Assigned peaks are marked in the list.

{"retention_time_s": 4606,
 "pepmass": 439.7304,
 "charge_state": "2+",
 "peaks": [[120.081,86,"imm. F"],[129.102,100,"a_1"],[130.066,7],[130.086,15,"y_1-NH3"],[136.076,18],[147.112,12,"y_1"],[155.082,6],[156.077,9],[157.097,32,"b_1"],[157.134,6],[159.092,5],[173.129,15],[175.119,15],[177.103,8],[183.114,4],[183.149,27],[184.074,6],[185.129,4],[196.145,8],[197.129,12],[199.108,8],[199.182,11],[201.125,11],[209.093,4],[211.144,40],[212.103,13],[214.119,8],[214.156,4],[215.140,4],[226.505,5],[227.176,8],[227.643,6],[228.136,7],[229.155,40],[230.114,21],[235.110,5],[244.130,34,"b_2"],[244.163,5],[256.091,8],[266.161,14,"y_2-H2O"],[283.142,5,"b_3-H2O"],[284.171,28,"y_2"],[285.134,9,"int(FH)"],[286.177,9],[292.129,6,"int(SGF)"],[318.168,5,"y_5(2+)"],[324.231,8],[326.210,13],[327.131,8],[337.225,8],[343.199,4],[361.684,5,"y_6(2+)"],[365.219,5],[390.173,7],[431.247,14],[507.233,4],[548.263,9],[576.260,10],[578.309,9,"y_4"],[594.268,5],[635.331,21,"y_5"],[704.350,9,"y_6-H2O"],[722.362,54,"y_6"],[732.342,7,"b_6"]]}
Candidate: (carb)-ISGFFHK - probable
Elemental formula: C42H59N11O10
Monoisotopic mass: 877.4446 Da
Bond coverage: 5 of 6
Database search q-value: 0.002
Observed mass: 877.446 Da
Order not shown by the fragments: none

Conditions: The sample was taken from Sporothrix sp. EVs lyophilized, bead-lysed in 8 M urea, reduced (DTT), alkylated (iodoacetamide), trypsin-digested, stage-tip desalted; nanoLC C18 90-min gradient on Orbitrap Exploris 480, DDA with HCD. Proteins were subjected to digestion with trypsin. MS/MS on Orbitrap Exploris 480, fragmentation by HCD.